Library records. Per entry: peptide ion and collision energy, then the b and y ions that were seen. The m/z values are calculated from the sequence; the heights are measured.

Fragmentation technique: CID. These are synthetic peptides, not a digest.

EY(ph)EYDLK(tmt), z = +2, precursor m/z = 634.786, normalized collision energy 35
373.080	30	b2
376.276	999	y1
448.750	10	y5²⁺
489.360	509	y2
502.122	60	b3
570.265	40	y6²⁺
604.387	519	y3
665.185	40	b4
767.450	170	y4
780.212	70	b5
893.296	130	b6
896.493	100	y5

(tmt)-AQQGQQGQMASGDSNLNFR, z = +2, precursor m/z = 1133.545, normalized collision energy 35
322.187	20	y2
429.266	80	b2
436.230	20	y3
549.314	20	y4
557.324	50	b3
614.346	40	b4
663.357	40	y5
670.307	10	y12²⁺
742.405	150	b5
750.389	999	y6
762.847	20	y14²⁺
855.387	20	y16²⁺
865.416	40	y7
870.463	190	b6
922.438	150	y8
927.485	40	b7
983.445	50	y18²⁺
1009.470	330	y9
1055.543	250	b8
1080.507	380	y10
1186.584	190	b9
1211.547	170	y11
1257.621	150	b10
1339.606	20	y12
1344.653	140	b11
1396.627	140	y13
1401.674	50	b12
1516.701	639	b13
1524.686	90	y14
1603.733	40	b14
1652.745	20	y15
1709.766	120	y16
1717.776	30	b15
1830.860	90	b16
1837.825	80	y17
1944.903	40	b17
1965.883	40	y18

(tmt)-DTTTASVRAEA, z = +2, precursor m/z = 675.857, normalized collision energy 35
273.156	50	y5²⁺
345.197	250	b1
446.236	90	y4
503.762	40	y10²⁺
531.293	559	b8²⁺
545.304	60	y5
547.292	100	b3
566.812	130	b9²⁺
631.333	999	b10²⁺
632.336	340	y6
648.340	130	b4
703.373	80	y7
719.377	180	b5
804.421	110	y8
806.409	200	b6
905.478	230	b7
1006.516	340	y10

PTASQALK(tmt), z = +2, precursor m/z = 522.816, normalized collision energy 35
199.108	80	b2
270.145	90	b3
344.731	20	y4²⁺
357.177	120	b4
376.276	999	y1
388.247	50	y5²⁺
423.766	50	y6²⁺
474.290	80	y7²⁺
485.235	220	b5
489.360	919	y2
556.273	270	b6
560.397	869	y3
669.357	200	b7
688.456	310	y4
775.488	310	y5
846.525	280	y6
947.572	30	y7

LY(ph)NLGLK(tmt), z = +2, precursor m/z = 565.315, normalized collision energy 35
357.121	170	b2
376.276	719	y1
471.164	350	b3
489.360	220	y2
508.773	20	y6²⁺
546.381	999	y3
584.248	430	b4
641.269	110	b5
659.465	130	y4
754.354	320	b6
773.508	210	y5

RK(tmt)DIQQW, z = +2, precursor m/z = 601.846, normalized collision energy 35
205.097	40	y1
333.156	20	y2
371.742	50	b4²⁺
435.772	130	b5²⁺
461.214	20	y3
499.801	999	b6²⁺
523.795	10	y6²⁺
574.298	20	y4
742.477	70	b4
870.536	90	b5
998.594	130	b6
1046.583	180	y6

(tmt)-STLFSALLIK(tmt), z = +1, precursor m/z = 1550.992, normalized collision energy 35
489.360	50	y2
531.334	60	b3
602.444	80	y3
678.402	110	b4
715.528	60	y4
765.434	160	b5
786.565	40	y5
836.472	360	b6
873.597	70	y6
949.556	749	b7
1020.665	60	y7
1062.640	999	b8
1133.750	40	y8
1175.724	569	b9
1234.797	50	y9

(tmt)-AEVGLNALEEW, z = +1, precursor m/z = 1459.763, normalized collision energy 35
430.250	60	b2
529.318	100	b3
586.340	90	b4
699.424	180	b5
813.467	300	b6
884.504	410	b7
997.588	450	b8
1030.520	10	y9
1126.631	709	b9
1159.563	10	y10
1255.673	999	b10

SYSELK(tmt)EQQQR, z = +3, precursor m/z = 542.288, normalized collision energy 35
175.119	20	y1
251.103	70	b2
303.178	50	y2
338.135	20	b3
344.672	20	y5²⁺
431.236	180	y3
467.177	30	b4
469.263	150	b6²⁺
523.301	250	y6²⁺
533.785	100	b7²⁺
559.295	90	y4
580.261	200	b5
597.814	150	b8²⁺
644.365	150	y8²⁺
661.843	70	b9²⁺
688.337	999	y5
725.872	80	b10²⁺
937.519	10	b6

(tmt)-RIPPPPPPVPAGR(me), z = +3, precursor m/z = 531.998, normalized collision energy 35
189.135	60	y1
193.639	20	b1²⁺
250.181	20	b2²⁺
298.708	40	b3²⁺
305.687	10	y6²⁺
347.234	350	b4²⁺
354.214	150	y7²⁺
386.271	120	b1
395.760	879	b5²⁺
402.740	170	y8²⁺
414.246	120	y4
444.287	999	b6²⁺
451.266	160	y9²⁺
492.813	280	b7²⁺
499.355	210	b2
513.314	260	y5
541.340	40	b8²⁺
548.319	100	y11²⁺
590.874	170	b9²⁺
596.408	20	b3
604.861	10	y12²⁺
610.367	360	y6
674.919	30	b11²⁺
693.461	40	b4
703.430	300	b12²⁺
707.420	549	y7
790.514	50	b5
804.473	280	y8
887.566	20	b6
901.525	60	y9